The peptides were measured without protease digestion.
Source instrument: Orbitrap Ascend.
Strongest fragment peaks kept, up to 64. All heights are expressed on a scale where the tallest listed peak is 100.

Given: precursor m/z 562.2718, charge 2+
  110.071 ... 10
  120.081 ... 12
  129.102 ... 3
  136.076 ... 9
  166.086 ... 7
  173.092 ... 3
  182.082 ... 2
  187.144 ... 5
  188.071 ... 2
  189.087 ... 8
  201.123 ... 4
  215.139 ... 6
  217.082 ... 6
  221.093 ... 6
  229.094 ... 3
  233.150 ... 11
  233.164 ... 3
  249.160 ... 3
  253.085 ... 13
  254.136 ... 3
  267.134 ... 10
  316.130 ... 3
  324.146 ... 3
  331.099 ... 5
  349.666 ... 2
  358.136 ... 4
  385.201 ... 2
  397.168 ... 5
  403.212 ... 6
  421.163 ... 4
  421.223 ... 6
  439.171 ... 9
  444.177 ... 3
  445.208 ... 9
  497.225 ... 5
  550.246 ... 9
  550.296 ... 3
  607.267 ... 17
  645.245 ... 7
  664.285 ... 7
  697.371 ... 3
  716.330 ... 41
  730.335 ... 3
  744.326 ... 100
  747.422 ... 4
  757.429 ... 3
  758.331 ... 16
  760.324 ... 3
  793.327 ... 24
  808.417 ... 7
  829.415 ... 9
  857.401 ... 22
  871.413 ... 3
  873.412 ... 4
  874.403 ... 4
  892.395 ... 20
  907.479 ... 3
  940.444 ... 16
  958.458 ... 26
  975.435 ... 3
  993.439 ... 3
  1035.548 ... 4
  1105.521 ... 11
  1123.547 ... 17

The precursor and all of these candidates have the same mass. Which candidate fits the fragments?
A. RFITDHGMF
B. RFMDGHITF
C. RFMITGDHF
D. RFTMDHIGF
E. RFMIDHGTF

Option B: RFMDGHITF.

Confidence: 0.99
Fragment matches: 110.071: immonium H; 120.081: immonium F; 166.086: y1; 267.134: y2; 550.246: b4; 607.267: b5; 716.330: a6; 744.326: b6; 940.444: b8-H2O; 958.458: b8